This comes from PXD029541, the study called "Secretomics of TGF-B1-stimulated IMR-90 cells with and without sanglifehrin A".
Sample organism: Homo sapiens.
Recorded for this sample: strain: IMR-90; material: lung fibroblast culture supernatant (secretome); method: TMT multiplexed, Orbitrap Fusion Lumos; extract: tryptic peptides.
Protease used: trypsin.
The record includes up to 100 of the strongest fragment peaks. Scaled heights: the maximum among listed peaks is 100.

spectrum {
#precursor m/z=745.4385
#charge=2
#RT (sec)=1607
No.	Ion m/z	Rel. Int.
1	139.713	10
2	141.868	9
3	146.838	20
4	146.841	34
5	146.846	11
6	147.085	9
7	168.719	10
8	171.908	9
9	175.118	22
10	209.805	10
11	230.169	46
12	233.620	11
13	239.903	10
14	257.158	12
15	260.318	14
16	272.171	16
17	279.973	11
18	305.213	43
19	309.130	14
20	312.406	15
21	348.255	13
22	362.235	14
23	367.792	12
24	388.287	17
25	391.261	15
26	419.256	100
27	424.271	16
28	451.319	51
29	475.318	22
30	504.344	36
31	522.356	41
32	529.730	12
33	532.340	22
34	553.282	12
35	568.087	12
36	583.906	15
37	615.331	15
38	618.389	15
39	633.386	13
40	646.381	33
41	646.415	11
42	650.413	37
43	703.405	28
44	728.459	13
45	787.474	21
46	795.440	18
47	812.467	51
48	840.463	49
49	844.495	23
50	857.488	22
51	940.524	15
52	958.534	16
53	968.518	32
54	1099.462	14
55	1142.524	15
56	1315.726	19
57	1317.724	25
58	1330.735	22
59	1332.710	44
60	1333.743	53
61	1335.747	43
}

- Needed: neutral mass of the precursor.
  Evaluating 2 × (m/z − 1.00728) gives 1488.862 Da.

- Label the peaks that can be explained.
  [(451.319, "y1 +K(+304.21)"), (522.356, "y2 +A"), (650.413, "y3 +Q"), (787.474, "y4 +H"), (844.495, "y5 +G"), (958.534, "y6 +N"), (419.256, "b1 +(+304.21)-N"), (532.340, "b2 +I"), (646.381, "b3 +N"), (703.405, "b4 +G"), (840.463, "b5 +H"), (968.518, "b6 +Q"), (633.386, "y3-NH3"), (391.261, "a1"), (504.344, "a2"), (618.389, "a3"), (812.467, "a5"), (940.524, "a6"), (309.130, "int NGH"), (305.213, "cleaved tag")]

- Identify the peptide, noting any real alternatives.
  1. (+304.21)-NINGHQAK(+304.21) - 99%

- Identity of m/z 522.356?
  m/z 522.356 = y2; the last 2 residues (AK), charge 1+.